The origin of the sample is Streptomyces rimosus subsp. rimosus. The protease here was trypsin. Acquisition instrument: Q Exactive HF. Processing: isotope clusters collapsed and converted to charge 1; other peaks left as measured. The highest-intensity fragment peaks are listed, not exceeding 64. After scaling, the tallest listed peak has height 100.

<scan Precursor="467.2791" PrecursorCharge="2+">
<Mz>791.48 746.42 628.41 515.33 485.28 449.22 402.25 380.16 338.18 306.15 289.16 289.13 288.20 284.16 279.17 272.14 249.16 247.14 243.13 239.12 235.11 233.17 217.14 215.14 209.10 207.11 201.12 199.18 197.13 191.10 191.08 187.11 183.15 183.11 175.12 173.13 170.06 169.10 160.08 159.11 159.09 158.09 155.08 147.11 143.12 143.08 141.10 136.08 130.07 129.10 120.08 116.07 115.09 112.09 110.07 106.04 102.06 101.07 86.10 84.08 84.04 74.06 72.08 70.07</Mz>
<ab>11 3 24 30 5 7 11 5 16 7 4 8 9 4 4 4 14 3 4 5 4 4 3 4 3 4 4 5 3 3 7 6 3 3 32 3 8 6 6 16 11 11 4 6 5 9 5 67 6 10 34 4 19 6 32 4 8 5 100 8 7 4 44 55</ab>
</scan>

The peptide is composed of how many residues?
It contains 8 residues.

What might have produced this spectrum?
  AAYLLLNR: firm, 99%

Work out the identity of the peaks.
86.10 imm. L/I; 136.08 imm. Y; 175.12 y1; 515.33 y4; 628.41 y5; 115.09 a2; 402.25 y3; 791.48 y6; 158.09 y1-NH3; 143.08 b2; 306.15 b3; 112.09 imm. R-NH3; 289.16 y2; 207.11 AY-CO internal; 235.11 AY internal; 272.14 y2-NH3

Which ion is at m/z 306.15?
mz=306.15; ion=b3; description=the first 3 residues (AAY), charge 1+

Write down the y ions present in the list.
y1, y2, y3, y4, y5 and y6.